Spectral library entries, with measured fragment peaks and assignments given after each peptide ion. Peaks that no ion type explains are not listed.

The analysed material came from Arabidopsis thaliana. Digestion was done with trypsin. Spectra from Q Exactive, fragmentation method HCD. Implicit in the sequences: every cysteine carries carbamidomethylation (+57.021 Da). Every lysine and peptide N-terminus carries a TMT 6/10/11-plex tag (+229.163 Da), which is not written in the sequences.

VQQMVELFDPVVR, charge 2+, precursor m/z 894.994
120.080 12 imm. F
175.118 11 y1
230.169 100 cleaved tag
301.243 8 a1
457.295 13 b2
470.304 32 y4
585.352 13 b3
716.396 7 b4
732.407 7 y6
845.501 6 y7
1319.694 11 b9
Posterior probability: 0.98

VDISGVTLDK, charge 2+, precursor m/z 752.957
201.126 4 internal IS
229.123 4 internal DI
230.173 100 cleaved tag
301.249 17 a1
329.243 21 b1
376.281 73 y1
444.272 77 b2
474.283 4 y2-NH3
491.309 14 y2
529.356 5 a3
557.358 17 b3
604.394 11 y3
644.389 9 b4
673.416 3 a5
701.417 21 b5
705.442 23 y4
743.959 8 precursor-H2O(2+)
772.488 14 a6
800.480 21 b6
804.521 4 y5
861.533 14 y6
883.515 5 b7-H2O
901.536 14 b7
948.570 25 y7
1061.651 23 y8
1129.639 27 b9
1176.685 18 y9
Posterior probability: 0.99

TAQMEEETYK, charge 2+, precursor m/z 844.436
230.170 100 cleaved tag
303.223 11 a1
331.219 34 b1
374.261 17 a2
376.277 42 y1
402.257 29 b2
502.322 11 a3
530.317 45 b3
539.340 22 y2
640.391 24 y3
661.360 15 b4
769.424 16 y4
835.934 18 precursor-NH3(2+)
891.444 13 a6
898.489 15 y5
919.444 32 b6
1149.533 22 b8
1357.649 17 y9
Posterior probability: 0.90

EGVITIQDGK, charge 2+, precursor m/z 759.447
230.169 95 cleaved tag
331.216 16 a1
359.211 29 b1
376.274 14 y1
388.238 3 a2
416.232 29 b2
433.295 100 y2
487.305 33 a3
515.300 68 b3
548.321 21 y3
600.392 8 a4
628.383 43 b4
658.363 4 y4-H2O
659.353 7 y4-NH3
676.379 33 y4
701.437 4 a5
711.419 12 b5-H2O
729.431 43 b5
750.443 10 precursor-H2O(2+)
789.463 21 y5
814.524 6 a6
824.502 9 b6-H2O
842.515 18 b6
872.498 3 y6-H2O
890.509 40 y6
970.575 11 b7
1003.592 25 y7
1085.599 39 b8
1102.652 4 y8
1159.684 19 y9
Posterior probability: 0.99

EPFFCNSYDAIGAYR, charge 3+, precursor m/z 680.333
120.083 100 imm. F
133.045 41 imm. C(cam)
136.078 67 imm. Y
158.095 9 y1-NH3
175.122 26 y1
202.086 6 internal NS
217.141 7 internal PF-CO
230.174 34 cleaved tag
245.135 7 internal PF
275.086 10 internal CN
279.103 8 internal YD
321.161 14 y2-NH3
331.223 11 a1
338.188 6 y2
359.219 48 b1
449.224 5 y4-NH3
456.274 22 b2
466.249 41 y4
575.351 22 a3
579.335 23 y5
603.345 90 b3
650.373 43 y6
722.420 26 a4
747.394 5 y7-H2O
750.415 51 b4
765.401 45 y7
928.463 21 y8
1015.503 13 y9
1024.504 7 b6
1093.521 5 b7-H2O
1094.523 5 b7-H2O 13C
Posterior probability: 0.99